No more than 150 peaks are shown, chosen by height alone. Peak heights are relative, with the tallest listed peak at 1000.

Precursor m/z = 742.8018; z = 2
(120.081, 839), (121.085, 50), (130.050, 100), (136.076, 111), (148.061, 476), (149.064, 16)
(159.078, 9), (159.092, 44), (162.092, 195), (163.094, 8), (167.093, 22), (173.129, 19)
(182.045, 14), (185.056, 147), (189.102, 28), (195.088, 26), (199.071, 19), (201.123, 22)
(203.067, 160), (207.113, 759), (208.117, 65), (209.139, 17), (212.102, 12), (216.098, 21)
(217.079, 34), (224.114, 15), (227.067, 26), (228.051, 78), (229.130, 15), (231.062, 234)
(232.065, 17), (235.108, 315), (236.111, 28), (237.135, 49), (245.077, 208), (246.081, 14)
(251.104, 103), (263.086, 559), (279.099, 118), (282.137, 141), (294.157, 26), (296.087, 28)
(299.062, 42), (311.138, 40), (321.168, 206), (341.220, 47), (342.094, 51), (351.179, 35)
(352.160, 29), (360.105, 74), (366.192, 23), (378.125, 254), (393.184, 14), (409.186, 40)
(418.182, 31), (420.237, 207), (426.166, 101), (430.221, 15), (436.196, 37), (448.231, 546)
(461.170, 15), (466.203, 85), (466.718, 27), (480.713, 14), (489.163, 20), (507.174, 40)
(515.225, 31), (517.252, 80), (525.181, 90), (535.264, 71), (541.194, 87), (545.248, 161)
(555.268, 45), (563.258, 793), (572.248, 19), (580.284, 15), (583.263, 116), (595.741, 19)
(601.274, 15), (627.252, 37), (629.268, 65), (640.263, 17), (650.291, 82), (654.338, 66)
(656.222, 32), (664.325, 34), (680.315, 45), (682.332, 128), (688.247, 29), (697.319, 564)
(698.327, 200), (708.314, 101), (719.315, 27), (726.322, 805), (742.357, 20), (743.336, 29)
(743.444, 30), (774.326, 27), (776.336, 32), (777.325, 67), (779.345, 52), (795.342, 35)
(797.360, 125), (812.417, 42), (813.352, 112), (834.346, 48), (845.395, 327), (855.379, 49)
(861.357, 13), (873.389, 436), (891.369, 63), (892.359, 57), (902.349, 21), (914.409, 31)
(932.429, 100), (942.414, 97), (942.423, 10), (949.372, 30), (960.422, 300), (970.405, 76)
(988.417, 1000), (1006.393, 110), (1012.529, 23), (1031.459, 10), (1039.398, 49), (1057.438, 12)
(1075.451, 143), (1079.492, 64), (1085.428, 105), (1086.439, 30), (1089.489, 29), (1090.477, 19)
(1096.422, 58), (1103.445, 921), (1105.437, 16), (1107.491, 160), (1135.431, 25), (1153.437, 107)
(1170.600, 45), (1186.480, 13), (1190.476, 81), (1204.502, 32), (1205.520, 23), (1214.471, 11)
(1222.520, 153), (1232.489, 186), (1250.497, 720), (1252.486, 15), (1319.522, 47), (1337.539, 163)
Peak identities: immonium F = 120.08, int PGGHVD = 563.26, a2 = 207.11, y11 = 1250.50, y2 = 263.09, int PGGHV = 448.23, y1 = 148.06, b2 = 235.11, b9 = 960.42, y2-H2O = 245.08, y11-H2O = 1232.49, b12 = 1337.54, b10-H2O++ = 545.25, b10 = 1107.49, b11 = 1222.52, b7 = 682.33, b8 = 797.36, b6 = 583.26, immonium Y = 136.08, y10 = 1153.44, int DYF = 426.17, a9 = 932.43, y1-H2O = 130.05, b9-H2O = 942.41, y4 = 525.18, int DYFD = 541.19, y3-H2O = 360.11, a7 = 654.34, a2 13C = 208.12, a10 = 1079.49, y9 = 1096.42, b8-H2O = 779.35, immonium F 13C = 121.09, y8 = 1039.40, a6 = 555.27, y4-H2O = 507.17, int GHVD = 409.19, int GGHV = 351.18, b7-H2O = 664.33, b11-H2O = 1204.50, int HVDY = 515.23, int HVD = 352.16, y5 = 688.25, b10-H2O = 1089.49, b2 13C = 236.11, int GHV = 294.16, y10-H2O = 1135.43, y7 = 902.35, y1 13C = 149.06, b9++ = 480.71, y2-H2O 13C = 246.08, int PGG = 212.10
Candidate sequences:
1. FSPGGHVDYFDDE (high, 99%)
Modified residues: none
Chemical formula: C67H85N15O24
Calculated monoisotopic mass: 1483.5892 Da
Cleavages seen: 11 of 12
Taxon: Trichoplusia ni
Neutral mass: 1483.589 Da
Order not shown by the fragments: F1-S2

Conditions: The study covers Spodoptera frugiperda and Trichoplusia ni. The sample: strain: High Five; material: cells; extract: tryptic peptides, high pH reversed-phase prefractionated; method: MaxQuant Andromeda peak list, HCD FTMS. Proteolysis: trypsin. Fragments with a clear isotope pattern were recalculated as singly charged ions.